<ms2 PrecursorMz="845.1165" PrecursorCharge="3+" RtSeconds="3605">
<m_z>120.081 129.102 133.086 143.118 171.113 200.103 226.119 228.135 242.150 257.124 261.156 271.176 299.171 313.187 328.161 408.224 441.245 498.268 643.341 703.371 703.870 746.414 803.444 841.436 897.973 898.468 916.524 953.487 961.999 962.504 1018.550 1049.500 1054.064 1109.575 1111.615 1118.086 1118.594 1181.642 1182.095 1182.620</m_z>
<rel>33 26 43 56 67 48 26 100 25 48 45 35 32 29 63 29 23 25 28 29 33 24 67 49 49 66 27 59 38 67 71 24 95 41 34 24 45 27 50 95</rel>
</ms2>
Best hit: VAGAQALQLFESHAGHLGPQLFNK
How sure: almost certain
Alternative assignments: nothing close
Elemental formula: C115H177N33O32
Monoisotopic mass: 2532.3237 Da
Precursor mass error: +1.6 ppm
Backbone bonds with an ion: 15 of 23
Species: Homo sapiens
Order taken from the database: V1-A2, F10-E11, S12-H13, A14-H16, P19-L21, N23-K24
Explained peaks: 120.08: Imm-F, 129.10: y1-H2O, 143.12: a2, 171.11: b2, 200.10: int AQ, 226.12: int PQ, 228.14: b3, 242.15: int LQ, 257.12: int GAQ, 261.16: y2, 271.18: a4, 299.17: b4, 313.19: int QAL, 328.16: int AGAQ, 408.22: y3, 441.25: int QALQ, 498.27: b6, 703.37: y13++, 703.87: y13++ isotope, 746.41: y6, 803.44: y7, 841.44: y15++, 897.97: y16++, 898.47: y16++ isotope, 916.52: y8, 953.49: y17-NH3++, 962.00: y17++, 962.50: y17++ isotope, 1018.55: y18++, 1054.06: y19++, 1109.58: y20-NH3++, 1118.09: y20++, 1118.59: y20++ isotope, 1181.64: y11

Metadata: Sample organism: Homo sapiens. MS/MS fragmentation: HCD.